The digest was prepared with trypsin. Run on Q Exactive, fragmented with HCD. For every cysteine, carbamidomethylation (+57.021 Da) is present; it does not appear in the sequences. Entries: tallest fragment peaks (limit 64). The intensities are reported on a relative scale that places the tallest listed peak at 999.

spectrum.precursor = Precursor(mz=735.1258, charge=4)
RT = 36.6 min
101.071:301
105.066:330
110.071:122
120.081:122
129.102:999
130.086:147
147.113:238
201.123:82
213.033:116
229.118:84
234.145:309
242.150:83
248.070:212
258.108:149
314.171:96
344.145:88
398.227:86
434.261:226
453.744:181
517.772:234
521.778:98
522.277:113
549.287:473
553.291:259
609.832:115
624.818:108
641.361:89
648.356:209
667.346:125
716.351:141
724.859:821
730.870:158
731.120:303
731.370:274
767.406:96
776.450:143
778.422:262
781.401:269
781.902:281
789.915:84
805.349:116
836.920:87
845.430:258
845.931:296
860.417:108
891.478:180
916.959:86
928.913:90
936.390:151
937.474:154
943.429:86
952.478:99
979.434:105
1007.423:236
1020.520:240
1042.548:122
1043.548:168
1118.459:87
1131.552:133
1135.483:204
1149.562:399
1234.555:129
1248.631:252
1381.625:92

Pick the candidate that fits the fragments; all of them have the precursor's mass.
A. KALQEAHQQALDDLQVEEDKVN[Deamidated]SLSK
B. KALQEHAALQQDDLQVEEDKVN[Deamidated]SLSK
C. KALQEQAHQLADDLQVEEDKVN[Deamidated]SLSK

It is A, KALQEAHQQALDDLQVEEDKVN[Deamidated]SLSK. Matched ions (b and y): 24 for A, 18 for B and 20 for C.

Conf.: 99%
Explained peaks: 101.071 (imm Q), 110.071 (imm H), 129.102 (y1-H2O), 130.086 (y1-NH3), 147.113 (y1), 201.123 (int SL), 229.118 (int LD), 234.145 (y2), 242.150 (int LQ), 258.108 (int QE), 344.145 (int LDD), 434.261 (y4), 453.744 (b8 2+), 517.772 (b9 2+), 549.287 (y5), 553.291 (b10 2+), 609.832 (b11 2+), 624.818 (y11 2+), 641.361 (b6), 648.356 (y6), 667.346 (b12 2+), 716.351 (b13-NH3 2+), 724.859 (b13 2+), 730.870 (p-NH3 4+), 731.120 (p-NH3 4+ M+1), 731.370 (p-NH3 4+ M+2), 776.450 (y7), 778.422 (b7), 781.401 (b14 2+), 781.902 (b14 2+ M+1), 836.920 (b15-NH3 2+), 845.430 (b15 2+), 845.931 (b15 2+ M+1), 860.417 (y15 2+), 891.478 (y8), 916.959 (y16 2+), 952.478 (y17 2+), 1020.520 (y9), 1131.552 (y10-H2O), 1149.562 (y10), 1248.631 (y11)